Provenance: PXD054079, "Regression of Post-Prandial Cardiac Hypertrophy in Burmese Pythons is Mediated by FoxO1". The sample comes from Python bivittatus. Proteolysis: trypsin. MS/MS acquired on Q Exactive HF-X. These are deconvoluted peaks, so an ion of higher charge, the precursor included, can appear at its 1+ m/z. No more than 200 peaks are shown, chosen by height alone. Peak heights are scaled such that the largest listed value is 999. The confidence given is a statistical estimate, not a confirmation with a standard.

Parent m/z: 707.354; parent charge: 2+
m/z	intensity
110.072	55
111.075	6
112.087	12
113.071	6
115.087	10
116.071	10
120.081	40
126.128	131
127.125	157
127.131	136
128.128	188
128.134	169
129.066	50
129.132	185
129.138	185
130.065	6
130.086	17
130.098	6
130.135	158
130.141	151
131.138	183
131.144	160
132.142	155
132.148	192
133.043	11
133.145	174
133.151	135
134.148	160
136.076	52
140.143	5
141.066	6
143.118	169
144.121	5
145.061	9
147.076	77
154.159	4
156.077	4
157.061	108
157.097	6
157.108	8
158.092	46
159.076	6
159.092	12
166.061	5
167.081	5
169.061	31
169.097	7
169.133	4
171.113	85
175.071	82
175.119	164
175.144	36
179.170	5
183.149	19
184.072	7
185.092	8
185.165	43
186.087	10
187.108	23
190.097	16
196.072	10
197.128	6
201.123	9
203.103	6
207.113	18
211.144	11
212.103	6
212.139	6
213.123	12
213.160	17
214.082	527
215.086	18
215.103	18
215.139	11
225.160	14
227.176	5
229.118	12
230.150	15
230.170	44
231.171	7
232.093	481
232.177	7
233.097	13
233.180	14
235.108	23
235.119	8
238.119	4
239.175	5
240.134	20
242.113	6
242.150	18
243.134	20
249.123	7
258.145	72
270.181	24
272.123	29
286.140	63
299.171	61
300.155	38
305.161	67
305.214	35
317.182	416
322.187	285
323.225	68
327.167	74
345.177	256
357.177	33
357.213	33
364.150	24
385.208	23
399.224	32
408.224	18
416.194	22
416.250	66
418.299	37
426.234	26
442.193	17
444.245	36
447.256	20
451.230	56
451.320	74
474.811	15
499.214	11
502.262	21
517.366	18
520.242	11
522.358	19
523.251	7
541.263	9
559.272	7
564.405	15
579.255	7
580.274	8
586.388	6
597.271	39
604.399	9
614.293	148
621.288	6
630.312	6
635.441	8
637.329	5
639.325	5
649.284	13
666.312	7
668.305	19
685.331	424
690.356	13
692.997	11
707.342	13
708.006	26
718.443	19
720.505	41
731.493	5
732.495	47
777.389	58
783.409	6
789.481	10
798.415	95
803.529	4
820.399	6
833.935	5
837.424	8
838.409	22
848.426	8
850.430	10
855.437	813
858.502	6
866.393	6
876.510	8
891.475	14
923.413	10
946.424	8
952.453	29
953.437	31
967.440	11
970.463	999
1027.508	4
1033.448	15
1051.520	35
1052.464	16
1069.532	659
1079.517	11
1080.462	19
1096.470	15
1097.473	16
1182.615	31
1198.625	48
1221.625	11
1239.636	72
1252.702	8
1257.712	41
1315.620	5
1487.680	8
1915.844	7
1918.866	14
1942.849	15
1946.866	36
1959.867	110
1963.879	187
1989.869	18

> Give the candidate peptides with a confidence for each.
1. SSGLVDGIAYEFR (high, 99%)

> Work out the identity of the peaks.
175.119  y1
322.187  y2
451.230  y3
614.293  y4
685.331  y5
798.415  y6
855.437  y7
970.463  y8
1069.532  y9
1182.615  y10
175.071  b2
232.093  b3
345.177  b4
444.245  b5
559.272  b6
157.108  y1-H2O
158.092  y1-NH3
305.161  y2-NH3
597.271  y4-NH3
668.305  y5-NH3
837.424  y7-H2O
838.409  y7-NH3
952.453  y8-H2O
953.437  y8-NH3
1051.520  y9-H2O
157.061  b2-H2O
214.082  b3-H2O
327.167  b4-H2O
426.234  b5-H2O
541.263  b6-H2O
147.076  a2
317.182  a4
416.250  a5
143.118  int(GL-CO)
145.061  int(SG)
171.113  int(GL)
185.165  int(LV-CO)
187.108  int(VD-CO)
207.113  int(AY-CO)
213.160  int(LV)
215.103  int(VD)
235.108  int(AY)
240.134  int(SGL-H2O)
242.150  int(GIA)
258.145  int(SGL)
270.181  int(GLV)
272.123  int(VDG)
286.140  int(DGI)
357.177  int(DGIA)
357.213  int(SGLV)
364.150  int(AYE)
385.208  int(GLVD)
112.087  imm(R-NH3)
120.081  imm(F)
136.076  imm(Y)
126.128  reporter
127.125  reporter
127.131  reporter
128.128  reporter
128.134  reporter
129.132  reporter
129.138  reporter
130.135  reporter
130.141  reporter
131.138  reporter
131.144  reporter
132.142  reporter
132.148  reporter
133.145  reporter
133.151  reporter
134.148  reporter
144.121  int(GL-CO) isotope
215.086  b3-H2O isotope
233.097  b3 isotope

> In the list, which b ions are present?
b2, b3, b4, b5 and b6.